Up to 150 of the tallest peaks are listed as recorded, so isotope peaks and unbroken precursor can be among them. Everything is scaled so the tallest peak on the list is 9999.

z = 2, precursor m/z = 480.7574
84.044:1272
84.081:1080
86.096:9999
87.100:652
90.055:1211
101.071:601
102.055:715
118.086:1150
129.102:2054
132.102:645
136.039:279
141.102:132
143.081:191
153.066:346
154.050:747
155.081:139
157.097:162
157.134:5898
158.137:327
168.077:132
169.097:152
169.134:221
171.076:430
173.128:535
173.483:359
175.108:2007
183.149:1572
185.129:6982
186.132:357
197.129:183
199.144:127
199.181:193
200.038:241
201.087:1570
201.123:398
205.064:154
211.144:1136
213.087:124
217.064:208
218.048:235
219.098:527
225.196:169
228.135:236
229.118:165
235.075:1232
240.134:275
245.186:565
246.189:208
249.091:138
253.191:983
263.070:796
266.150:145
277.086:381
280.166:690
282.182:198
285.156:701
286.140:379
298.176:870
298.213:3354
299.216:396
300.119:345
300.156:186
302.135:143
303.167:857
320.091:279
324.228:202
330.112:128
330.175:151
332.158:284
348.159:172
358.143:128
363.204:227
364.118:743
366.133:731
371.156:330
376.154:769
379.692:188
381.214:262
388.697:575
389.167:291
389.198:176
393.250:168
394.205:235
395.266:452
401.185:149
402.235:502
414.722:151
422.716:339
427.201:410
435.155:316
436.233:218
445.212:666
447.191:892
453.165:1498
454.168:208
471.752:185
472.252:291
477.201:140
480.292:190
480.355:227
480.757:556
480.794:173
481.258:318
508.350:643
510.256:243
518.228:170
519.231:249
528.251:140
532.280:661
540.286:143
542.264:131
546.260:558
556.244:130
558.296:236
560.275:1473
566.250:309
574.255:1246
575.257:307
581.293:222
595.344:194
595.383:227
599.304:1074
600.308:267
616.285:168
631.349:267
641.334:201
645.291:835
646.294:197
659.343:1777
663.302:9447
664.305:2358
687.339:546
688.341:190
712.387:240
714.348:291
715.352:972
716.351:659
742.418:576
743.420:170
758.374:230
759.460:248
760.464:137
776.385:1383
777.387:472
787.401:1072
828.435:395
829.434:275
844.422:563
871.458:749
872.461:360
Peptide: ALLPLSM[Oxidation]EA (secure)
Calculated monoisotopic mass: 959.4998 Da | Precursor mass error: +0.5 ppm | Bond coverage: 7 of 8 | Protein match: Ras-responsive element-binding protein 1 (RREB1, Q92766) | Measured neutral mass: 959.500 Da
Matched peaks: 84.044 = imm E-H2O, 86.096 = imm L/I, 87.100 = imm L/I iso1, 90.055 = y1, 102.055 = imm E, 157.134 = a2, 158.137 = a2 iso1, 173.128 = internal-LS-CO, 183.149 = internal-LP-CO, 185.129 = b2, 186.132 = b2 iso1, 201.087 = y2-H2O, 201.123 = internal-LS, 211.144 = internal-LP, 217.064 = internal-SM[Oxidation]-H2O, 219.098 = y2, 235.075 = internal-SM[Oxidation], 249.091 = internal-M[Oxidation]E-CO, 277.086 = internal-M[Oxidation]E, 280.166 = internal-PLS-H2O, 298.176 = internal-PLS, 298.213 = b3, 299.216 = b3 iso1, 302.135 = y3-CH4SO, 324.228 = internal-LLP, 348.159 = internal-LSM[Oxidation], 364.118 = internal-SM[Oxidation]E, 366.133 = y3, 389.167 = y4-CH4SO, 395.266 = b4, 435.155 = y4-H2O, 445.212 = internal-PLSM[Oxidation], 453.165 = y4, 454.168 = y4 iso1, 471.752 = precursor-H2O 2+, 477.201 = internal-LSM[Oxidation]E, 480.355 = a5, 480.757 = precursor 2+, 481.258 = precursor 2+ iso1, 508.350 = b5, 566.250 = y5, 574.255 = internal-PLSM[Oxidation]E, 575.257 = internal-PLSM[Oxidation]E iso1, 595.383 = b6, 599.304 = y6-CH4SO, 600.308 = y6-CH4SO iso1, 645.291 = y6-H2O, 646.294 = y6-H2O iso1, 663.302 = y6, 664.305 = y6 iso1, 712.387 = y7-CH4SO, 742.418 = b7, 743.420 = b7 iso1, 758.374 = y7-H2O, 776.385 = y7, 777.387 = y7 iso1, 871.458 = b8, 872.461 = b8 iso1

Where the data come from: The sample comes from Homo sapiens. Conditions of this sample: run type: fraction series; strain: SK-N-MC expressing HLA-A*02:01; material: cells; health: Ewing sarcoma; treatment: interferon gamma; dose: 100 IU/mL; time: 24 h; extract: HLA class I peptides (bb7.2 immunoprecipitation); fraction: 7. Note that the peptides were measured with no protease digestion. Tandem mass spectra were obtained on Orbitrap Fusion by means of HCD fragmentation.